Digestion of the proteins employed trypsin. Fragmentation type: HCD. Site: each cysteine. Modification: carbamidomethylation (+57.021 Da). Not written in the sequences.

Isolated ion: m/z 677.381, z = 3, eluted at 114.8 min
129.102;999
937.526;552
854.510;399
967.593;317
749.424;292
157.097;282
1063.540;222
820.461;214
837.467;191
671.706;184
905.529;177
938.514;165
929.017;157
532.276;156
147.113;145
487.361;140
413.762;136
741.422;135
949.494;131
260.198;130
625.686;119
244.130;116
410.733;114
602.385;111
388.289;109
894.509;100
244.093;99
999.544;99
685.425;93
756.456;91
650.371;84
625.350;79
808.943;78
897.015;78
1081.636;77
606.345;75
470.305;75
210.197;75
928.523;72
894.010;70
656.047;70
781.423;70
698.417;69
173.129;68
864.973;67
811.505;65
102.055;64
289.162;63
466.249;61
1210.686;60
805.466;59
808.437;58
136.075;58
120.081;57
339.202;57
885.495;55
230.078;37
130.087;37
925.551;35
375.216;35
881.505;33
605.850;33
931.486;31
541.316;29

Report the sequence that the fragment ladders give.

At charge 3+, a precursor m/z of 677.381 gives a neutral mass of 2029.121 Da.

y ions: C-terminus first, starting mass water plus a proton (19.018):
y1 147.113: +128.095 = K
y2 260.198: +113.085 = L/I
y3 388.289: +128.091 = K
y4 487.361: +99.072 = V
y5 602.385: +115.024 = D
y6 749.424: +147.039 = M(+15.99)
y7 820.461: +71.037 = A
y8 949.494: +129.033 = E
y9 1063.540: +114.046 = N
What remains between the final y ion and the whole peptide (MH+)? 966.59 = a gap of unknown composition

For the b series, read from the N-terminus and start from a proton (1.007):
b 157.097: +156.090 = possibly R, or G + V (order not shown)
b 244.130: +87.033 = S
b 741.422: +497.292 = a gap of unknown composition
b 854.510: +113.088 = L/I
b 967.593: +113.083 = L/I
b 1081.636: +114.043 = N
b 1210.686: +129.050 = E

Partial sequence: [gap 156.090]S[gap 497.292]LLNEAM[+15.9949]DVKLK. Mass does not tell L from I, so L stands for either.

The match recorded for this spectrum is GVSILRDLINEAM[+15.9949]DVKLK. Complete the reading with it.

The gap of 156.090 is GV, calculated 156.090.
The gap of 497.292 is ILRD, calculated 497.296.
Whole peptide: calculated 2029.124 Da, measured 2029.121.

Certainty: firm
Ions assigned:
* 102.06 = imm E
* 129.10 = a2
* 130.09 = y1-NH3
* 147.11 = y1
* 157.10 = b2
* 244.09 = internal-NE
* 244.13 = b3
* 260.20 = y2
* 339.20 = b4-H2O
* 375.22 = y6++
* 388.29 = y3
* 410.73 = y7++
* 466.25 = y8-H2O++
* 487.36 = y4
* 532.28 = y9++
* 541.32 = b10++
* 602.39 = y5
* 605.85 = b11++
* 625.35 = y16+++
* 625.69 = y16+++ M+1
* 656.05 = p-CH4SO+++
* 671.71 = p-NH3+++
* 685.43 = y6-CH4SO
* 741.42 = b7
* 749.42 = y6
* 805.47 = y14-CH4SO++
* 820.46 = y7
* 837.47 = y14++
* 854.51 = b8
* 885.50 = y15-NH3++
* 894.01 = y15++
* 894.51 = y15++ M+1
* 905.53 = y16-CH4SO++
* 928.52 = y16-H2O++
* 929.02 = y16-NH3++
* 931.49 = y8-H2O
* 937.53 = y16++
* 949.49 = y8
* 967.59 = b9
* 999.54 = y9-CH4SO
* 1063.54 = y9
* 1081.64 = b10
* 1210.69 = b11